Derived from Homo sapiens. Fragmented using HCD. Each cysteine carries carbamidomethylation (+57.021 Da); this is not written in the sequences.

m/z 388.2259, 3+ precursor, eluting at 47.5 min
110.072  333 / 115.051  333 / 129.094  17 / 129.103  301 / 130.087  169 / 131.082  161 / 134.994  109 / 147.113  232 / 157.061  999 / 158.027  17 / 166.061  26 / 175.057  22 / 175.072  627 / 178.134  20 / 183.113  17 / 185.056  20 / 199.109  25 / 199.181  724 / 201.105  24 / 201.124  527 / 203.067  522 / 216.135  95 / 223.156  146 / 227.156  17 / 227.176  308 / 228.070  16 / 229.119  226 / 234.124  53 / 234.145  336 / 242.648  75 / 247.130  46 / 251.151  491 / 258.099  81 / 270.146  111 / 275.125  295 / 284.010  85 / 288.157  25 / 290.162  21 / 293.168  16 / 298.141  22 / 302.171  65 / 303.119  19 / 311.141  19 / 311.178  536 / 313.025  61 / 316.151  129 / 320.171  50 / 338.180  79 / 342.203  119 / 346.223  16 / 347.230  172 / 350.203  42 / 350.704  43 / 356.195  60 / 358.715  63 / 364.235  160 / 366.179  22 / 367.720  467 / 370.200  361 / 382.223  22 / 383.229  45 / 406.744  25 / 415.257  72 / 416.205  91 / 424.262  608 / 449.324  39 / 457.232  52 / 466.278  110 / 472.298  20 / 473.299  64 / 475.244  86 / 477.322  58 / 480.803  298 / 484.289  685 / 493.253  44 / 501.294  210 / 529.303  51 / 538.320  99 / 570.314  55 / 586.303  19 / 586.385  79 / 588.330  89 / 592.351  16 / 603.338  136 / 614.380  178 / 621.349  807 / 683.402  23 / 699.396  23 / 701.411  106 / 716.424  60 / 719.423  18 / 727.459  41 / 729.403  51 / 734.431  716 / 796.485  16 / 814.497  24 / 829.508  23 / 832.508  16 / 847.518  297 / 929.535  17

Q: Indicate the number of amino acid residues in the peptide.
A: It contains 10 residues.

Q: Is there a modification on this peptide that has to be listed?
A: No reportable modification.

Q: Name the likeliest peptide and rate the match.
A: SDILLHHLSK (99%)

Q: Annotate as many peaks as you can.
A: {"y1": 147.11, "y2": 234.15, "y3": 347.23, "y4": 484.29, "y4(2+)": 242.65, "y5": 621.35, "y5(2+)": 311.18, "y6": 734.43, "y6(2+)": 367.72, "y7": 847.52, "y7(2+)": 424.26, "y8(2+)": 480.80, "y9(2+)": 538.32, "b2": 203.07, "b3": 316.15, "y1-18": 129.10, "y1-17": 130.09, "y2-18": 216.14, "y4-18": 466.28, "y5-18": 603.34, "y5-18(2+)": 302.17, "y6-18": 716.42, "y6-18(2+)": 358.72, "y7-18": 829.51, "y7-18(2+)": 415.26, "b2-18": 185.06, "b3-18": 298.14, "a2": 175.07, "a3": 288.16, "precursor-18(3+)": 382.22, "LS-18 internal": 183.11, "IL-28 internal": 199.18, "LS internal": 201.12, "LH-28 internal": 223.16, "IL internal": 227.18, "DI internal": 229.12, "HH-28 internal": 247.13, "LH internal": 251.15, "HH internal": 275.13, "HLS-18 internal": 320.17, "HLS internal": 338.18, "DIL internal": 342.20, "LLH internal": 364.24, "HHLS internal": 475.24, "ILLH internal": 477.32, "LLHH internal": 501.29, "imm H": 110.07}